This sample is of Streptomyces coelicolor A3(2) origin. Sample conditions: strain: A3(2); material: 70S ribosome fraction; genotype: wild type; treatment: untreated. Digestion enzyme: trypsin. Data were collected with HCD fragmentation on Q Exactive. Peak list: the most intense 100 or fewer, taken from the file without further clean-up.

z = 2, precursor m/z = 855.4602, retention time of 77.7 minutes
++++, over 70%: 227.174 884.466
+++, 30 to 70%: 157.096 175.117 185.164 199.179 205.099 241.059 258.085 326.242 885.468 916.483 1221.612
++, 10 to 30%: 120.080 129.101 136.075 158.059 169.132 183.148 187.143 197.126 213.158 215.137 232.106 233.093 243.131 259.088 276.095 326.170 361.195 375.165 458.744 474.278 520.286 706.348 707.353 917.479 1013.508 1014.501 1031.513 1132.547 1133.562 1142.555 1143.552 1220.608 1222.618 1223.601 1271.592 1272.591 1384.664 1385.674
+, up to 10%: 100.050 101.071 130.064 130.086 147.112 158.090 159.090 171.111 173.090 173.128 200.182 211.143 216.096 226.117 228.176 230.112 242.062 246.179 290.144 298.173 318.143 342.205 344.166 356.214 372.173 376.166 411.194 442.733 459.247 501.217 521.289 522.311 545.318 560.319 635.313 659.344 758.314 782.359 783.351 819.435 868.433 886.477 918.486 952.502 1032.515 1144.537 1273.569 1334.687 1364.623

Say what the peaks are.
y1 = 175.117, y2 = 361.195, y3 = 474.278, y4 = 545.318, y7 = 884.466, y7^2 = 442.733, y8 = 1013.508, y9 = 1142.555, y10 = 1271.592, y11 = 1384.664, b2 = 227.174, b3 = 326.242, y1-NH3 = 158.090, y2-NH3 = 344.166, a2 = 199.179, internal-IEE = 372.173, internal-PQNA = 411.194, internal-IEEE = 501.217, imm(Q) = 101.071, imm(W) = 159.090, a2+i = 200.182, b2+i = 228.176, y7+i = 885.468, y7+2i = 886.477, y9+i = 1143.552, y10+i = 1272.591, y11+i = 1385.674

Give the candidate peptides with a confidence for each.
LLVIEEEPQNALWR
Estimated confidence: confident, 99%

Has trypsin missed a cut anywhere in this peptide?
None were missed.

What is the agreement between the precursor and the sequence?
The mass error is -5.2 ppm, as the calculated m/z is 855.4647.